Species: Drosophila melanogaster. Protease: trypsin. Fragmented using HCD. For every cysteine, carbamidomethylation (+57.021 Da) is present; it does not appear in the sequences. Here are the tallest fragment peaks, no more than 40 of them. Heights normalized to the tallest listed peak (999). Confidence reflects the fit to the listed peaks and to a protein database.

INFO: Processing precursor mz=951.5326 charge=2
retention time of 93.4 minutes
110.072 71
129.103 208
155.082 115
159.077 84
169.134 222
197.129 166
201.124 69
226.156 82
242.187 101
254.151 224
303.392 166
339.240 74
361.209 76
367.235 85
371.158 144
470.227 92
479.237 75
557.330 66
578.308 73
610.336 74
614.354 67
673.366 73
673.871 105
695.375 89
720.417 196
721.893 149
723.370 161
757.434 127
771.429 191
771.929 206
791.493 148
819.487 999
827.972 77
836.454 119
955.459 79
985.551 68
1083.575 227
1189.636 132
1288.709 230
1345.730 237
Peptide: LKVNAGHVPGTDVGPVISAA
Confidence: high
Molecular formula: C84H140N24O26; Calculated mass: 1901.0371 Da; Matched intensity: 77%; Bonds covered: 9 of 19; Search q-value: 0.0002; Measured neutral mass: 1901.051 Da; Termini: one end was not made by the enzyme; Stretches of unproven order: L1-K2, V3-H7, P9-D12, S18-A20
Marked peaks:
H immonium: 110.072
internal-PG: 155.082
internal-GT: 159.077
internal-VP-CO: 169.134
internal-VP: 197.129
internal-IS: 201.124
b2: 242.187
internal-VPG: 254.151
y4: 361.209
internal-GPVI: 367.235
internal-PGTD: 371.158
internal-PGTDV: 470.227
y6: 557.330
y7: 614.354
b14²⁺: 673.366
b14²⁺ 13C: 673.871
b7: 720.417
b15²⁺: 721.893
b16²⁺: 771.429
b16²⁺ 13C: 771.929
a8: 791.493
b8: 819.487
b17²⁺: 827.972
y12: 1083.575
b12: 1189.636
b13: 1288.709
b14: 1345.730